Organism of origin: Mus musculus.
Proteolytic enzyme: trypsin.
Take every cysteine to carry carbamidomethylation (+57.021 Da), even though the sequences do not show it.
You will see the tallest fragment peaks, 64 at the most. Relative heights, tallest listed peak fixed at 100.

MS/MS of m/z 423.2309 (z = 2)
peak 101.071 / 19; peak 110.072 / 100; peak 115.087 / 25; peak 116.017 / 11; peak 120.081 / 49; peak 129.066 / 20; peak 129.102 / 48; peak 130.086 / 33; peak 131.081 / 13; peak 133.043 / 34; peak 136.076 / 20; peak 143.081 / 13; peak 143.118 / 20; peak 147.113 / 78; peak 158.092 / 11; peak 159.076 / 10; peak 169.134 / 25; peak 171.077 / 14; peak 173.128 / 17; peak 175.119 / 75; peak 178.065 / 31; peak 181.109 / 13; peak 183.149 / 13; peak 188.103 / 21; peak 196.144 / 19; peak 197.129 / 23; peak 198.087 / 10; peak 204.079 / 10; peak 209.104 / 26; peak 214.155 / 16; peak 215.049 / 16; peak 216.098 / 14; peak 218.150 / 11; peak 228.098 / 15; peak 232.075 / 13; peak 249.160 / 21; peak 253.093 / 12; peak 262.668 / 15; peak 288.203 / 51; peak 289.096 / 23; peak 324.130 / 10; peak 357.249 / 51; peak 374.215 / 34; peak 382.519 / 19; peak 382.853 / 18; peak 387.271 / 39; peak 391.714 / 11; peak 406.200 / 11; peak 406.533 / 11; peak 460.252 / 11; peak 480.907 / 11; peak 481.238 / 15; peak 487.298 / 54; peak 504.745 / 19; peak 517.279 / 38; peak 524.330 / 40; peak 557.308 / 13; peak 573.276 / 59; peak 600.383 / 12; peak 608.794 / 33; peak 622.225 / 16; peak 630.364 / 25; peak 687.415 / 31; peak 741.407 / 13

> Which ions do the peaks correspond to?
y1	147.113
y3	357.249
y4	517.279
y5	630.364
b2	216.098
y1-H2O	129.102
y1-NH3	130.086
b2-H2O	198.087
a2	188.103
Imm-C(cam)	133.043

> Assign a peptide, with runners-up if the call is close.
NTLCPIK
Certainty: almost certain, 98%
Next best: none close
Apparently also in the isolation window: ASSLLAQR, charge 2, m/z 423.25; its peaks: b2 159.076, y1 175.119, y3 374.215, y4 487.298, y5 600.383, y6 687.415